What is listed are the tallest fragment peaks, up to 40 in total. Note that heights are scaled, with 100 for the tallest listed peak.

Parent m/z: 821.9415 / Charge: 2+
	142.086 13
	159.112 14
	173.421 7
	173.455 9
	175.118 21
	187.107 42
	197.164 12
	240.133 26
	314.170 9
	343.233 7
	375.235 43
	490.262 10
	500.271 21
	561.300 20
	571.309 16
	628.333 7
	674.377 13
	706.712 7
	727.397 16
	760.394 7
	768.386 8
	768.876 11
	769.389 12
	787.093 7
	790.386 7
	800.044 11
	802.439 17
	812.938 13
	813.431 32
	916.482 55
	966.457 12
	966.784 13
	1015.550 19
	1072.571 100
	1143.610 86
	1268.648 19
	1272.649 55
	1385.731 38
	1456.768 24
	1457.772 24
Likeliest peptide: K(cm)ALEAGVNQLADTVR
Assignment confidence: leaning, 75%
Measured neutral mass: 1641.868 Da
Peak annotations:
ion	m/z
y10	1072.57
y11	1143.61
y8	916.48
y12	1272.65
y3	375.24
y13	1385.73
prec-NH3(2+)	813.43
b2-H2O	240.13
y14+i	1457.77
y14	1456.77
b4	500.27
y1	175.12
y5	561.30
y9	1015.55
b12	1268.65
y7	802.44
b7	727.40
b5	571.31
a1	159.11
y6	674.38
prec-H2O(2+)	812.94
y4	490.26
internal ALE	314.17
a3	343.23
b6	628.33

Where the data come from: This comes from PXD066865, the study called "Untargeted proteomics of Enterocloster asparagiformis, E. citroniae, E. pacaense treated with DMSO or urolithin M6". Sample conditions: material: cell lysate; treatment: vehicle (DMSO); time: 4 h. Enzyme: trypsin. The data come from Orbitrap Fusion.